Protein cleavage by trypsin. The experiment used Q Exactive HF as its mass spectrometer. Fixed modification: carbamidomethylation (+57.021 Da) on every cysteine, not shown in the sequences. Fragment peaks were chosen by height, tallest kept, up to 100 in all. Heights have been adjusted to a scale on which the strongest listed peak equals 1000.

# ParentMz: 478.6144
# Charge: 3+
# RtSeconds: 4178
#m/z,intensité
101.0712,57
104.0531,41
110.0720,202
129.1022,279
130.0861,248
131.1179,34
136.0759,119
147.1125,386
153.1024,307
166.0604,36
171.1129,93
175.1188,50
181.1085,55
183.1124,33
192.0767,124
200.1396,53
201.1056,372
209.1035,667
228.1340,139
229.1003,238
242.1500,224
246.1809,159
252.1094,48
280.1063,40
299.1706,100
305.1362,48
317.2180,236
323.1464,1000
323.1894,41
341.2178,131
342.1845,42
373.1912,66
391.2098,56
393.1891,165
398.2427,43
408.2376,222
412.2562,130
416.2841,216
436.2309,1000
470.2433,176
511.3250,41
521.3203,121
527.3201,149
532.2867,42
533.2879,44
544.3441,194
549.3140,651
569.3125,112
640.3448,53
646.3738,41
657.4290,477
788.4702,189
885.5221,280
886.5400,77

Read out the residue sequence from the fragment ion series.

The precursor, m/z 478.6144 with charge state 3+, has neutral mass 1432.821 Da.

From a start of water plus a proton (19.018), the y ions read from the C-terminal end:
y1 147.1125: +128.0947 = K
y2 246.1809: +99.0684 = V
y3 317.2180: +71.0371 = A
y4 416.2841: +99.0661 = V
y5 544.3441: +128.0600 = Q
y6 657.4290: +113.0849 = L/I
y7 788.4702: +131.0412 = M
y8 885.5221: +97.0519 = P
MH+ minus the last y ion: 548.31 = an unassigned stretch

Here is the b series, read from the N-terminus and starting from a proton (1.007):
b2 209.1035: +208.0962 = possibly A + H
b3 323.1464: +114.0429 = N
b4 436.2309: +113.0845 = L/I
b5 549.3140: +113.0831 = L/I

Sequence with mass gaps: <208.0962>NLLPMLQVAVK. Each L may be isoleucine.

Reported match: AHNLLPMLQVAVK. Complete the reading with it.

Gap 208.0962 -> AH (208.096)
Whole peptide: calculated 1432.822 Da, measured 1432.821.

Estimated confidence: confident
Fragment matches: 101.0712 imm Q; 104.0531 imm M; 110.0720 imm H; 129.1022 y_1-H2O; 130.0861 y_1-NH3; 147.1125 y_1; 171.1129 int VA; 181.1085 a_2; 200.1396 int NL-CO; 201.1056 int PM-CO; 209.1035 b_2; 228.1340 int NL; 229.1003 int PM; 242.1500 int LQ; 246.1809 y_2; 252.1094 int HN; 299.1706 int QVA; 305.1362 b_3-H2O; 317.2180 y_3; 323.1464 b_3; 341.2178 int NLL; 342.1845 int LPM; 373.1912 int MLQ; 398.2427 int QVAV; 408.2376 a_4; 412.2562 int LQVA; 416.2841 y_4; 436.2309 b_4; 470.2433 int PMLQ; 521.3203 a_5; 527.3201 y_5-NH3; 532.2867 b_5-NH3; 544.3441 y_5; 549.3140 b_5; 569.3125 int PMLQV; 640.3448 int PMLQVA; 657.4290 y_6; 788.4702 y_7; 885.5221 y_8